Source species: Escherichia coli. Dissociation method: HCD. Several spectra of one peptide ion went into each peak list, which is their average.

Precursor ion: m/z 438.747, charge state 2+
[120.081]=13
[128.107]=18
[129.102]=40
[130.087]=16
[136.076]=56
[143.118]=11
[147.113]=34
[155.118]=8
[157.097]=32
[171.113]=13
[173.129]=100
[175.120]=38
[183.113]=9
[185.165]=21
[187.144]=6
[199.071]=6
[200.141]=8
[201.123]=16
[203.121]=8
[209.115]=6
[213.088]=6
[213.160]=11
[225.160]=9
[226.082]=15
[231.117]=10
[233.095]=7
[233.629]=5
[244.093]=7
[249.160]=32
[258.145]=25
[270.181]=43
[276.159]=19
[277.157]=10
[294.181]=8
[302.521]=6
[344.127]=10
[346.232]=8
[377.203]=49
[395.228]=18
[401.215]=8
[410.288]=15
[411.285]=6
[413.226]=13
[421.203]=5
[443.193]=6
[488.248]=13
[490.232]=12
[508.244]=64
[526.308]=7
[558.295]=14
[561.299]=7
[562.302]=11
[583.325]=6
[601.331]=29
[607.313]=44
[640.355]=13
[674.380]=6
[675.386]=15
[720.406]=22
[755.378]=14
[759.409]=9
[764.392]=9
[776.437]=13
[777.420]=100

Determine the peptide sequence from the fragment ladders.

Precursor: m/z 438.747; charge: 2+; neutral mass: 875.479 Da.

Beginning at water plus a proton (19.018), read the y ions from the C-terminus:
y1 147.113: +128.095 = K
y3 377.203: +230.090 = perhaps E + T, or M + V (order unknown)
y4 508.244: +131.041 = M
y5 607.313: +99.069 = V
y7 777.420: +170.107 = perhaps A + V, or G + L/I (order unknown)
Last y -> MH+ (whole peptide): 99.07 = V

b series, read from the N-terminus, beginning at a proton (1.007):
b? 157.097: +156.090 = perhaps R, or G + V (order unknown)
b? 270.181: +113.084 = L/I

Joining the ladders at b 157.097 and y 777.420: 57.02 = G

The steps fix VGLVM[230.090 Da]K, where a mass stands for residues that they leave open. L stands for leucine or isoleucine, which have the same mass.

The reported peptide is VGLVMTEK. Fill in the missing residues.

TE weighs 230.090, for the gap of 230.090.
Calculated mass 875.479 Da; observed 875.479 Da.

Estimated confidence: high
Labelled peaks: 129.102 a2; 130.087 y1-17; 143.118 GL-28 internal; 147.113 y1; 157.097 b2; 171.113 GL internal; 185.165 LV-28 internal; 203.121 VM-28 internal; 213.160 LV internal; 231.117 VM internal; 233.095 MT internal; 258.145 y2-18; 270.181 b3; 377.203 y3; 490.232 y4-18; 508.244 y4; 583.325 b6-18; 607.313 y5; 759.409 y7-18; 777.420 y7